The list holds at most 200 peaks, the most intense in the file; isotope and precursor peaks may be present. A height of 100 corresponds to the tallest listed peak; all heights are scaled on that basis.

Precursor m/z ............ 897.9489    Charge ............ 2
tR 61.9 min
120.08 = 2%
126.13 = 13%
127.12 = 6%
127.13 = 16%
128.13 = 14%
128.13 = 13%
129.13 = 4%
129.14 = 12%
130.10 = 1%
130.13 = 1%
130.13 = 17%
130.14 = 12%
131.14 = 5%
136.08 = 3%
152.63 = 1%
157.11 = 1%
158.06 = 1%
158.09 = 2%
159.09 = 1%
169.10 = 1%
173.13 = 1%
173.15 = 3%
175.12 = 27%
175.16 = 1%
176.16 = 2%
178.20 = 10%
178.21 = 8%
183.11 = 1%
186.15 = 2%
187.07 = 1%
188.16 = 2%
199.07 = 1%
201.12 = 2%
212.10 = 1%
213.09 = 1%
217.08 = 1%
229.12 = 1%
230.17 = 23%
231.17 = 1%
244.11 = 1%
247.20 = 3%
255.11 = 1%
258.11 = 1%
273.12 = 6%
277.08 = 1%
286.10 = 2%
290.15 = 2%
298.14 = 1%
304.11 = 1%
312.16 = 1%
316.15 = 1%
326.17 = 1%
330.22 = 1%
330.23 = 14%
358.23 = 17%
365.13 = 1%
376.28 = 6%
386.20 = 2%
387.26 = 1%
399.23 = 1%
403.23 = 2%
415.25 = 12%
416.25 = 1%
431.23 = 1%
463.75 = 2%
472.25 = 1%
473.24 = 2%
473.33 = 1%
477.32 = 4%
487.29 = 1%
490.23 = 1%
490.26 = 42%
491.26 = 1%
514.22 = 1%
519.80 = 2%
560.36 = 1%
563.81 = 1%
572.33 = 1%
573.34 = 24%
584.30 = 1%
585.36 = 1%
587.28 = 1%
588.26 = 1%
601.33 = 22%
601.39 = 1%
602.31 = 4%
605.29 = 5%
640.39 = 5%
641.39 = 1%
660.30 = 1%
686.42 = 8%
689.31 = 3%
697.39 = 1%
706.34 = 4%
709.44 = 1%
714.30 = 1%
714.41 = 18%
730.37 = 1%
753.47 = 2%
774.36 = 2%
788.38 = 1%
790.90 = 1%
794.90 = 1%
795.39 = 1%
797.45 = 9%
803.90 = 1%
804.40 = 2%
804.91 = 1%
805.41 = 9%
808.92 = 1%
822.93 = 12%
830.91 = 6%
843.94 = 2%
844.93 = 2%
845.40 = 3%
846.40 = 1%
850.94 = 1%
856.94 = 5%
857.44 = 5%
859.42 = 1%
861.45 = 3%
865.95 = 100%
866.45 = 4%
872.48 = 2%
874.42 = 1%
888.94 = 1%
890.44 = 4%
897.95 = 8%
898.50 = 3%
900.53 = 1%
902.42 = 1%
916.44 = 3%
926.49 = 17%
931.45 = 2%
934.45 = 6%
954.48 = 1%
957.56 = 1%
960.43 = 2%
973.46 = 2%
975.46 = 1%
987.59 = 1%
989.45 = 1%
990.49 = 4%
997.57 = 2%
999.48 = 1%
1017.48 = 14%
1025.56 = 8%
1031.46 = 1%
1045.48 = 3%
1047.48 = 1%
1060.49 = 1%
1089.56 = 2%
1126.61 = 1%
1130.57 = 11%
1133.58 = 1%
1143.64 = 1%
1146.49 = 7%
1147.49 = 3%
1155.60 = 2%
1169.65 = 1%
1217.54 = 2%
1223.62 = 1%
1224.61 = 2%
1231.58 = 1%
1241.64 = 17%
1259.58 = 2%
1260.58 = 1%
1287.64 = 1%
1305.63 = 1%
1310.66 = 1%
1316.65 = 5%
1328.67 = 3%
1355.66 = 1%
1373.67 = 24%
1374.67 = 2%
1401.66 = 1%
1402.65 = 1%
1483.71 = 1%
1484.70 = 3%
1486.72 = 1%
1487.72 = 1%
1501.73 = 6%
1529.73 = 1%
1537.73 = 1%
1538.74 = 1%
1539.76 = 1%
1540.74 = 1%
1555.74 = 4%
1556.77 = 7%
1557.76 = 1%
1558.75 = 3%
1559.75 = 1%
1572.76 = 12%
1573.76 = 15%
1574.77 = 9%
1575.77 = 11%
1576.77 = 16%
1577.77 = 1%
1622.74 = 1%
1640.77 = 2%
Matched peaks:
175.12 y1
290.15 y2
403.23 y3
490.26 y4
605.29 y5
706.34 y6
805.41 y7
934.45 y8
358.23 b1
415.25 b2
601.33 b3
714.41 b4
861.45 b5
990.49 b6
1089.56 b7
1305.63 b9
157.11 y1-H2O
158.09 y1-NH3
273.12 y2-NH3
386.20 y3-NH3
472.25 y4-H2O
473.24 y4-NH3
587.28 y5-H2O
588.26 y5-NH3
689.31 y6-NH3
788.38 y7-NH3
916.44 y8-H2O
1017.48 y9-CH4SO
1130.57 y10-CH4SO
1316.65 y11-CH4SO
1373.67 y12-CH4SO
584.30 b3-NH3
697.39 b4-NH3
797.45 b5-CH4SO
926.49 b6-CH4SO
973.46 b6-NH3
1025.56 b7-CH4SO
1126.61 b8-CH4SO
1241.64 b9-CH4SO
1287.64 b9-H2O
1328.67 b10-CH4SO
330.23 a1
387.26 a2
573.34 a3
686.42 a4
865.95 p-CH4SO++
888.94 p-H2O++
897.95 p++
286.10 int(TDS-H2O)
298.14 int(VTD-H2O)
304.11 int(TDS)
316.15 int(VTD)
159.09 Imm-W
230.17 intact tag
126.13 reporter ion
127.12 reporter ion
127.13 reporter ion
128.13 reporter ion
128.13 reporter ion
129.13 reporter ion
129.14 reporter ion
130.13 reporter ion
130.13 reporter ion
130.14 reporter ion
131.14 reporter ion
231.17 intact tag 13C
416.25 b2 13C
491.26 y4 13C
866.45 p-CH4SO++ 13C
1374.67 y12-CH4SO 13C
Call: [+229.1629]-QGWLM[+15.9949]EVTDSLDR (confident, 99%)
Modified residues: a TMT 6/10/11-plex tag on the N-terminus and oxidation on M5
Formula: C74[13C]4H124N19[15N]O26S
Theoretical neutral mass: 1793.8821 Da
Error: +0.6 ppm
Explained intensity: 67%
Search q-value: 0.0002
Species: Mus musculus
Precursor neutral mass: 1793.883 Da
Another precursor seems to contribute: [+229.1629]-WADQDGEDLVDTC[+57.0215]GFLYTK[+229.1629] (3+), giving y1 376.28, y2 477.32, b2 487.29, b3 602.31, y3 640.39, b4 730.37, y4 753.47, b5 845.40, b6 902.42, y6 957.56, b7 1031.46, b8 1146.49, b9 1259.58

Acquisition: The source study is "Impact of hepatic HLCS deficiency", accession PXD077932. Species: Mus musculus. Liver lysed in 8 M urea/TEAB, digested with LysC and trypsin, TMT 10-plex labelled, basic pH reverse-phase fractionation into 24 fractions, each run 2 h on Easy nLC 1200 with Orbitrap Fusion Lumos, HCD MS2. Enzyme: trypsin. Mass spectrometer Orbitrap Fusion Lumos, fragmentation HCD.